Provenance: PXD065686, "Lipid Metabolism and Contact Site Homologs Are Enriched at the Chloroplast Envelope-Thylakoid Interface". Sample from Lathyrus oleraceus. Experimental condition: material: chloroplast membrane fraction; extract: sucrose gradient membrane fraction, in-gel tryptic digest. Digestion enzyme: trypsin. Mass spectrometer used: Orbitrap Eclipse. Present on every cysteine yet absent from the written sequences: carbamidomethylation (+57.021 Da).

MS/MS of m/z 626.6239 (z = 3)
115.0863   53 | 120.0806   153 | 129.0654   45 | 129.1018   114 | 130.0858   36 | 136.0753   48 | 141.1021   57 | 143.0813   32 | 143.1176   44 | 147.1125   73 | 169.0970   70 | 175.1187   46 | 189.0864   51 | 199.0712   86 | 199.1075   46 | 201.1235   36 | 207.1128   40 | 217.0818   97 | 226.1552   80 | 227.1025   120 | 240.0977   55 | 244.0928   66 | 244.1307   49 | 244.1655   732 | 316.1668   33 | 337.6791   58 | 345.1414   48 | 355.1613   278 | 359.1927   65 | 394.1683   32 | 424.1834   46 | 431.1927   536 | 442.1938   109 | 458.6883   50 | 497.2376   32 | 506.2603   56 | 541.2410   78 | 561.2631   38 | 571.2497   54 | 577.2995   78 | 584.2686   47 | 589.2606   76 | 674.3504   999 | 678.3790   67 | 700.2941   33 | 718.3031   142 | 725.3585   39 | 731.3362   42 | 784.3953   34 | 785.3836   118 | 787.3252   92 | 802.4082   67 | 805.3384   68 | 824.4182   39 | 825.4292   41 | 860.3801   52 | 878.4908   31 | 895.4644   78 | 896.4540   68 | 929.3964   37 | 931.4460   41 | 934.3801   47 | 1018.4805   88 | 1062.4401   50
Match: AAPEQSFESEQPAFDPK
P(correct): 0.99
Next best: none
Modified residues: none
Theoretical neutral mass: 1876.8479 Da
Explained intensity: 78%
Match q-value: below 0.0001
Taxon: Pisum sativum
Observed mass: 1876.850 Da
Order taken from the database: P3-Q5
Peak assignments:
115.0863   53 <a2> | 120.0806   153 <immonium F> | 129.0654   45 <unassigned> | 129.1018   114 <y1-H2O> | 130.0858   36 <y1-NH3> | 136.0753   48 <unassigned> | 141.1021   57 <internal AP-CO> | 143.0813   32 <b2> | 143.1176   44 <unassigned> | 147.1125   73 <y1> | 169.0970   70 <internal AP> | 175.1187   46 <unassigned> | 189.0864   51 <internal ES-CO> | 199.0712   86 <internal ES-H2O> | 199.1075   46 <internal PE-CO> | 201.1235   36 <unassigned> | 207.1128   40 <unassigned> | 217.0818   97 <internal ES> | 226.1552   80 <y2-H2O> | 227.1025   120 <internal PE> | 240.0977   55 <unassigned> | 244.0928   66 <unassigned> | 244.1307   49 <unassigned> | 244.1655   732 <y2> | 316.1668   33 <internal PAF> | 337.6791   58 <y6(2+)> | 345.1414   48 <internal EQS> | 355.1613   278 <internal PEQ> | 359.1927   65 <y3> | 394.1683   32 <unassigned> | 424.1834   46 <unassigned> | 431.1927   536 <internal PAFD> | 442.1938   109 <internal PEQS> | 458.6883   50 <unassigned> | 497.2376   32 <b5> | 506.2603   56 <y4> | 541.2410   78 <unassigned> | 561.2631   38 <unassigned> | 571.2497   54 <unassigned> | 577.2995   78 <y5> | 584.2686   47 <b6> | 589.2606   76 <internal PEQSF> | 674.3504   999 <y6> | 678.3790   67 <unassigned> | 700.2941   33 <unassigned> | 718.3031   142 <internal PEQSFE> | 725.3585   39 <unassigned> | 731.3362   42 <b7> | 784.3953   34 <y7-H2O> | 785.3836   118 <y7-NH3> | 787.3252   92 <unassigned> | 802.4082   67 <y7> | 805.3384   68 <unassigned> | 824.4182   39 <unassigned> | 825.4292   41 <unassigned> | 860.3801   52 <b8> | 878.4908   31 <unassigned> | 895.4644   78 <unassigned> | 896.4540   68 <unassigned> | 929.3964   37 <b9-H2O> | 931.4460   41 <y8> | 934.3801   47 <unassigned> | 1018.4805   88 <y9> | 1062.4401   50 <unassigned>